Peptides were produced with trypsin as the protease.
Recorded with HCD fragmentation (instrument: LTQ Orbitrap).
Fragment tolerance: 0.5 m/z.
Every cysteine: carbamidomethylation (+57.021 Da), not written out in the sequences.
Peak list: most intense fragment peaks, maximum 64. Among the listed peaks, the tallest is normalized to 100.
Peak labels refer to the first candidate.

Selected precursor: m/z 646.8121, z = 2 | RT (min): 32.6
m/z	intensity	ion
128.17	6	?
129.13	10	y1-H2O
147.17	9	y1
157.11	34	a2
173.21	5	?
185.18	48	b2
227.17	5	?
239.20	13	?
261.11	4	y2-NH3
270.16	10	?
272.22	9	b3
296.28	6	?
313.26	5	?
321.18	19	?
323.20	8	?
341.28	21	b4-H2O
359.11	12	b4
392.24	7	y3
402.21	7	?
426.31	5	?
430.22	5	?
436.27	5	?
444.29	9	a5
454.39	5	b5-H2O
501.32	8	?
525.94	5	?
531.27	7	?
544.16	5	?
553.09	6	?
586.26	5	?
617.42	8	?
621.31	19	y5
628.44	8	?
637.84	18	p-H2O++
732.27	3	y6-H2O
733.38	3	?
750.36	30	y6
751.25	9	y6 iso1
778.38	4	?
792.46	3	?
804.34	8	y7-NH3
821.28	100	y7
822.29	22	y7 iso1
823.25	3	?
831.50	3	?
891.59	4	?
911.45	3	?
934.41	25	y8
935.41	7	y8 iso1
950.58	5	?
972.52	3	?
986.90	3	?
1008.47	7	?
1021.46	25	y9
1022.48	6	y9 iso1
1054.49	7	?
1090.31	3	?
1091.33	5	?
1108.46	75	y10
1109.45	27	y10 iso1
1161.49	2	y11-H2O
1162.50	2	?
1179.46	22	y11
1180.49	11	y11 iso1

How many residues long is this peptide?
Residue count: 12.

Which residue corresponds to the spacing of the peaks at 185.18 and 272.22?
A gap of 87.04 fits serine (S), residue mass 87.03.

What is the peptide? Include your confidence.
IASSIAENDNMK (0.99)

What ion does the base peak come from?
m/z 821.28 is identified as y7, representing the last 7 residues (AENDNMK), charge 1+.

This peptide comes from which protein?
Vitellogenin 6 precursor (vtg6, A0A8M1NG90), residues 1216 to 1227 (shared; other genes: 2).

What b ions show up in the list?
b2, b3 and b4.